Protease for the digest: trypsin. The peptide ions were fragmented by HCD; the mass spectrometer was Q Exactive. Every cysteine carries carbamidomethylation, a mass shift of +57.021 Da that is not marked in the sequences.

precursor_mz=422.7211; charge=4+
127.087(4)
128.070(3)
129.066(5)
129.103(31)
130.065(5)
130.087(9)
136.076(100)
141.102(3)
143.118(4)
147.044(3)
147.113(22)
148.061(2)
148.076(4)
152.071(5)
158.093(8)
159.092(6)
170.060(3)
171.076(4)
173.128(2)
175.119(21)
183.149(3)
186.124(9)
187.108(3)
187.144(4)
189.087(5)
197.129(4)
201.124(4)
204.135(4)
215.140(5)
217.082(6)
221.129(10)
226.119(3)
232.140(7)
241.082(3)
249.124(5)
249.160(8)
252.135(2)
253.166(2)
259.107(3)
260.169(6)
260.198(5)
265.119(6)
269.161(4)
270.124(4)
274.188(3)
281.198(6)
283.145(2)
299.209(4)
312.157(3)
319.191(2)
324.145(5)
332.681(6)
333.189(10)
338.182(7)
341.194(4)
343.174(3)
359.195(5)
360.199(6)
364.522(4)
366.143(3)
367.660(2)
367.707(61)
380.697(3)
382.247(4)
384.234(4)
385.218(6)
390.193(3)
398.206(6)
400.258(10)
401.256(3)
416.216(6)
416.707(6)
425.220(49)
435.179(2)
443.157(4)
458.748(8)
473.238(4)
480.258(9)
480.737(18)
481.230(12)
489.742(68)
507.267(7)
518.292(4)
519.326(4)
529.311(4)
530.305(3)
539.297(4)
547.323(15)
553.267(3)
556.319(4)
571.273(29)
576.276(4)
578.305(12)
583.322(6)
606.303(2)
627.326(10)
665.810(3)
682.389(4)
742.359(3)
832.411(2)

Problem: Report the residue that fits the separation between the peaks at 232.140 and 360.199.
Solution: Gap: 128.059 | Match: glutamine (Q) | Residue mass: 128.059

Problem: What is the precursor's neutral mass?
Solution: 1686.855 Da, i.e. (m/z − 1.00728) × 4.

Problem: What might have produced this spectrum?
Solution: GKITFYEDRAFQGR
How sure: 0.99

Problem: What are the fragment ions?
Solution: Imm-Y = 136.076; b3-H2O^2 = 141.102; y1-NH3 = 158.093; y1 = 175.119; b2 = 186.124; int(IT-CO) = 187.144; int(IT-H2O) = 197.129; int(IT) = 215.140; int(TF-CO) = 221.129; y2 = 232.140; int(TF) = 249.124; b3-H2O = 281.198; b3 = 299.209; y3-NH3 = 343.174; y6-NH3^2 = 359.195; y3 = 360.199; y6^2 = 367.707; b4-H2O = 382.247; b4 = 400.258; y7-H2O^2 = 416.216; y7-NH3^2 = 416.707; y7^2 = 425.220; y8-H2O^2 = 480.737; y8-NH3^2 = 481.230; y8^2 = 489.742; y4 = 507.267; a5 = 519.326; b5-H2O = 529.311; b5 = 547.323; y9^2 = 571.273; y5 = 578.305; y7-NH3 = 832.411

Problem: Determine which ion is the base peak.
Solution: Assignment for m/z 136.076: Imm-Y, i.e. the immonium ion of tyrosine.

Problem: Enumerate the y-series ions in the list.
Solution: y1, y2, y3, y4, y5, y6, y7, y8 and y9.

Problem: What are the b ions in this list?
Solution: b2, b3, b4 and b5.